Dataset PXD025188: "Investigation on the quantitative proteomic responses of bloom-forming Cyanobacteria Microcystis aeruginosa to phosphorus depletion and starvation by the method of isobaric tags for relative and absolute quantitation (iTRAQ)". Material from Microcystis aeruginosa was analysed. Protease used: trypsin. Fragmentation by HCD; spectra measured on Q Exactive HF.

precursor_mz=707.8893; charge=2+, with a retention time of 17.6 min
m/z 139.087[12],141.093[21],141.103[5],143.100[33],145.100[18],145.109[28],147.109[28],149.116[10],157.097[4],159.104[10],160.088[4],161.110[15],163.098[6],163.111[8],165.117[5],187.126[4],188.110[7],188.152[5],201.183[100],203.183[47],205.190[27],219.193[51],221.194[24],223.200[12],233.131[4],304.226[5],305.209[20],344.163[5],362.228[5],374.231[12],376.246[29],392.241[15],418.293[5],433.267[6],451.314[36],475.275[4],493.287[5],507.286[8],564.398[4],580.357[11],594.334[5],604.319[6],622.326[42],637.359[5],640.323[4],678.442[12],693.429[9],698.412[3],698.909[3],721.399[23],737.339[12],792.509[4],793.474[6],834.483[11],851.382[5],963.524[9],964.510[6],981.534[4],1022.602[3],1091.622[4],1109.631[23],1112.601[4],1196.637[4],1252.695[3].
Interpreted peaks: 451.314 y1 +K(+304.21); 564.398 y2 +L; 678.442 y3 +N; 793.474 y4 +N(+0.98); 376.246 b1 +(+304.21)-A; 507.286 b2 +M; 737.339 b4 +DN(+0.98); 851.382 b5 +N; 305.209 intact tag
Leading candidate: (+304.21)-AMDN(+0.98)NLK(+304.21)
Probability correct: 0.99
Also possible: -
PTMs: an iTRAQ 8-plex tag on the N-terminus, deamidation on N4 and an iTRAQ 8-plex tag on K7
Molecular formula: C46[13C]14H103N15[15N]2O19S
Bond coverage: 6 of 6
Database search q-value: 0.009
Species: Microcystis aeruginosa